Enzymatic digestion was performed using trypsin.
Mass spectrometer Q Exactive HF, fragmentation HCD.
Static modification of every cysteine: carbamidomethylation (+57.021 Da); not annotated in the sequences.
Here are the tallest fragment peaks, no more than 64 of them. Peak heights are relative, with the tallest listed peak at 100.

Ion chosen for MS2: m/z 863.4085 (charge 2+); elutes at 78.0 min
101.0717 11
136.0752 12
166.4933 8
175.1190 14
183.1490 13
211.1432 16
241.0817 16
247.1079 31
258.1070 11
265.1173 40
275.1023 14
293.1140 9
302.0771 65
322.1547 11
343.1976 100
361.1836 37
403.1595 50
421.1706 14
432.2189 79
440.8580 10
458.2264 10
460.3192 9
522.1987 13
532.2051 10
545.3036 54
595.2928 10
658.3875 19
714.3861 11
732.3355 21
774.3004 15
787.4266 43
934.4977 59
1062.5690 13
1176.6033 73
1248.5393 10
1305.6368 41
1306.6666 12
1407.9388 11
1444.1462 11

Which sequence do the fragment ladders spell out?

Precursor (2+) at m/z 863.4085: neutral mass 1724.802 Da.

y series (read from the C-terminus; start 19.018, water plus a proton):
y1 175.1190: +156.1012 = R
y ion 361.1836: +186.0646 = a mass that would fit W, or A + D, or E + G
y ion 432.2189: +71.0353 = A
y ion 545.3036: +113.0847 = L/I
y ion 658.3875: +113.0839 = L/I
y ion 787.4266: +129.0391 = E
y ion 934.4977: +147.0711 = F
y ion 1062.5690: +128.0713 = Q
y ion 1176.6033: +114.0343 = N
y ion 1305.6368: +129.0335 = E
The whole peptide (MH+) lies 420.17 above the last y ion, matching an unassigned stretch

Series: b; read from: N-terminus; start: a proton (1.007):
b2 293.1140: +292.1067 = a mass that would fit E + Y
b3 421.1706: +128.0566 = Q

Together the steps give [292.1067]QENQFELLA[186.0646]R, with each open stretch written as its mass. Leu and Ile weigh the same, so both are written L.

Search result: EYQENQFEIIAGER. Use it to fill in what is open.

EY weighs 292.106, for the gap of 292.1067.
GE weighs 186.064, for the gap of 186.0646.
Total: 1724.801 Da calculated, 1724.802 Da from the precursor.

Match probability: 99%
Peak identities:
175.1190: y1
361.1836: y3
432.2189: y4
545.3036: y5
658.3875: y6
787.4266: y7
934.4977: y8
1062.5690: y9
1176.6033: y10
1305.6368: y11
293.1140: b2
421.1706: b3
275.1023: b2-H2O
403.1595: b3-H2O
532.2051: b4-H2O
774.3004: b6-H2O
265.1173: a2
258.1070: internal-QE
101.0717: Imm-Q
136.0752: Imm-Y